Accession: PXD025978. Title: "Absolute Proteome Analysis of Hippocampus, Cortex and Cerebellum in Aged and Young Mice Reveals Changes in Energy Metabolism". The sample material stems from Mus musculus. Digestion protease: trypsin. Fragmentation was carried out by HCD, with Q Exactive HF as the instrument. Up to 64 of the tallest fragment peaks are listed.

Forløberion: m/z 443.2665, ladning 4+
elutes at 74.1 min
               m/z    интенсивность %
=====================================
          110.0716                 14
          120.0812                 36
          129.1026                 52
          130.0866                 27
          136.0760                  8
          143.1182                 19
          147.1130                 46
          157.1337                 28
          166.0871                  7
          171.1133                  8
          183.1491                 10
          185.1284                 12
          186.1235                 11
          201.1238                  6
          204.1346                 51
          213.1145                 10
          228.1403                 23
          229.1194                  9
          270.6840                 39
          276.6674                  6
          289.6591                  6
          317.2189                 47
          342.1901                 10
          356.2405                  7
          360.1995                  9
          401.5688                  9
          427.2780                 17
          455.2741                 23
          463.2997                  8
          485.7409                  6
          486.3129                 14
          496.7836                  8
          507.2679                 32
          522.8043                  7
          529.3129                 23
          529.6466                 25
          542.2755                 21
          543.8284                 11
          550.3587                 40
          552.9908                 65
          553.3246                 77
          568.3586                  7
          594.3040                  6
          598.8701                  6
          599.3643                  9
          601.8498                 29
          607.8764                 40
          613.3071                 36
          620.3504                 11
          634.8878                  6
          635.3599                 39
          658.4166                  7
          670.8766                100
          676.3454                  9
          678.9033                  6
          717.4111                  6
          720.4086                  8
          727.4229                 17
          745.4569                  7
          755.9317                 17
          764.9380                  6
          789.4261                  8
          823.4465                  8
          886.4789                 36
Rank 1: LANRIPIVRSFADIGK (prob. 99%)
Monoisotopic mass: 1769.0312 Da
Mass error: +3.2 ppm
Bond coverage: 9 of 15
Source protein: Sodium-driven chloride bicarbonate exchanger (Slc4a10, Q5DTL9)
Protein's organism: Mus musculus
Neutral mass: 1769.037 Da
Annotation:
y1 147.1130
y2 204.1346
y3 317.2189
y9^2 496.7836
y10^2 553.3246
y11^2 601.8498
y11^3 401.5688
y14^3 529.3129
y15^3 552.9908
b2 185.1284
b4 455.2741
b4^2 228.1403
b5 568.3586
b13^2 727.4229
y1-18 129.1026
y1-17 130.0866
y2-18 186.1235
a2 157.1337
a4 427.2780
int. IG-28 143.1182
int. IG 171.1133
int. DI-28 201.1238
int. DI 229.1194
int. ANR 342.1901
Imm-F 120.0812
y14^3 iso1 529.6466